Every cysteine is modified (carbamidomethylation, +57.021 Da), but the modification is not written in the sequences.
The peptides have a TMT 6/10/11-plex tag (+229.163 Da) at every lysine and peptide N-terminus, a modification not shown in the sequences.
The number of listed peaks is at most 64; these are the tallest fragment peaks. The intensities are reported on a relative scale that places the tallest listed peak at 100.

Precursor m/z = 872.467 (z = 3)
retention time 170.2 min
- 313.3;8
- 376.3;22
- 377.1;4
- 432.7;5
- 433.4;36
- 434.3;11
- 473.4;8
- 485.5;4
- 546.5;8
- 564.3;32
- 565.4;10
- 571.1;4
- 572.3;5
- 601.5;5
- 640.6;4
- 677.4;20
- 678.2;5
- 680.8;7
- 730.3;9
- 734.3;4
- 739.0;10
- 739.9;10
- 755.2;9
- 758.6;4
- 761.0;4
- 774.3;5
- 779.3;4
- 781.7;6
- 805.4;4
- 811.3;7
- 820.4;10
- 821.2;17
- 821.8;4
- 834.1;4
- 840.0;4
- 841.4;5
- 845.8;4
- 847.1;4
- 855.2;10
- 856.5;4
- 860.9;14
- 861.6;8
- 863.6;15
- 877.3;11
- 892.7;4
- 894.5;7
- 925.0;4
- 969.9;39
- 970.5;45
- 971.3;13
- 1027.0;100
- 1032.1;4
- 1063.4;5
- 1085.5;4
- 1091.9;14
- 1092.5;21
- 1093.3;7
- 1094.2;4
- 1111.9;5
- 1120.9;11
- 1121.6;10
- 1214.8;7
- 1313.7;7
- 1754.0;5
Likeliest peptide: GVVSPTEADLDYYLWLMGK - 0.99
Chemical formula: C116[13C]8H189N23[15N]2O34S | Calculated monoisotopic mass: 2614.3759 Da | Cleavages seen: 12 of 18 | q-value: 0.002 | From protein: Queuosine 5'-phosphate N-glycosylase/hydrolase (PAPYR_9233, A0ABQ8U8V3) | Protein positions: 357-375 | Organism: Paratrimastix pyriformis | Residues whose order the peaks leave open: G1-V3, P5-A8, L10-D11
Ion assignments:
- 313.3;8 [unassigned]
- 376.3;22 [y1+]
- 377.1;4 [y1+ M+1]
- 432.7;5 [unassigned]
- 433.4;36 [y2+]
- 434.3;11 [y2+ M+1]
- 473.4;8 [unassigned]
- 485.5;4 [b3+]
- 546.5;8 [unassigned]
- 564.3;32 [y3+]
- 565.4;10 [y3+ M+1]
- 571.1;4 [unassigned]
- 572.3;5 [b4+]
- 601.5;5 [unassigned]
- 640.6;4 [unassigned]
- 677.4;20 [y4+]
- 678.2;5 [y4+ M+1]
- 680.8;7 [unassigned]
- 730.3;9 [b12-H2O++ or b12-NH3++]
- 734.3;4 [unassigned]
- 739.0;10 [b12++]
- 739.9;10 [unassigned]
- 755.2;9 [unassigned]
- 758.6;4 [unassigned]
- 761.0;4 [unassigned]
- 774.3;5 [unassigned]
- 779.3;4 [unassigned]
- 781.7;6 [unassigned]
- 805.4;4 [unassigned]
- 811.3;7 [unassigned]
- 820.4;10 [b13++]
- 821.2;17 [unassigned]
- 821.8;4 [unassigned]
- 834.1;4 [unassigned]
- 840.0;4 [unassigned]
- 841.4;5 [unassigned]
- 845.8;4 [unassigned]
- 847.1;4 [unassigned]
- 855.2;10 [unassigned]
- 856.5;4 [unassigned]
- 860.9;14 [unassigned]
- 861.6;8 [unassigned]
- 863.6;15 [y5+]
- 877.3;11 [b14++]
- 892.7;4 [unassigned]
- 894.5;7 [unassigned]
- 925.0;4 [unassigned]
- 969.9;39 [b15++]
- 970.5;45 [b8+]
- 971.3;13 [unassigned]
- 1027.0;100 [b16++]
- 1032.1;4 [unassigned]
- 1063.4;5 [unassigned]
- 1085.5;4 [b9+]
- 1091.9;14 [unassigned]
- 1092.5;21 [b17++]
- 1093.3;7 [unassigned]
- 1094.2;4 [unassigned]
- 1111.9;5 [unassigned]
- 1120.9;11 [b18++]
- 1121.6;10 [y7-H2O+]
- 1214.8;7 [unassigned]
- 1313.7;7 [b11+]
- 1754.0;5 [unassigned]

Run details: Derived from Paratrimastix pyriformis. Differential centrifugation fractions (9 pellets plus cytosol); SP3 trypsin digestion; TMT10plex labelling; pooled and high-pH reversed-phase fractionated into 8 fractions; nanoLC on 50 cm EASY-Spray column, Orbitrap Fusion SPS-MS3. Experimental condition: material: cells; tmt channels: differential centrifugation subcellular fractions (LOPIT). The peptides come from proteins digested with trypsin. Tandem mass spectra were obtained on Orbitrap Fusion by means of CID fragmentation. The fragment scans are low resolution (about ±0.5 m/z).